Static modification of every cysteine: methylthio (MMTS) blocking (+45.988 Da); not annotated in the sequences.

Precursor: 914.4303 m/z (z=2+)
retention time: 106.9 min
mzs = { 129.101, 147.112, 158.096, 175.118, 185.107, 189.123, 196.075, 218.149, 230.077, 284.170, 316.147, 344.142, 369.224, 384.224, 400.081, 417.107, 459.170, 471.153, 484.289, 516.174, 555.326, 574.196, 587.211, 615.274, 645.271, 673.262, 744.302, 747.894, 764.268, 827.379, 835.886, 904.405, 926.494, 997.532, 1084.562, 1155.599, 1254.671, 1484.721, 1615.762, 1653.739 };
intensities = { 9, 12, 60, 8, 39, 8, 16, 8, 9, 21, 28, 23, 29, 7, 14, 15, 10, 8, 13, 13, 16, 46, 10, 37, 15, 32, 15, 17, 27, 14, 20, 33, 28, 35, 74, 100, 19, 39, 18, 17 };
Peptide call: (+26)-WMDDVASAEEIASLHK [0.60]
Observed mass: 1826.846 Da
Fragment annotation:
ion	m/z
y1-H2O	129.101
y1	147.112
a1	185.107
y2	284.170
a2	316.147
b2	344.142
b3	459.170
y4	484.289
y5	555.326
b4	574.196
a5	645.271
b5	673.262
b6	744.302
y8	926.494
y9	997.532
y10	1084.562
y11	1155.599
y12	1254.671
y14	1484.721
y15	1615.762

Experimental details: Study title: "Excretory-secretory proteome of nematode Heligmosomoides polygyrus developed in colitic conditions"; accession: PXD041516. The sample derives from Heligmosomoides polygyrus bakeri. Experimental condition: material: excretory-secretory products; time: L4 stage (6 days post infection). Proteins were proteolysed with trypsin. Mass spectrometer: LTQ Orbitrap Elite.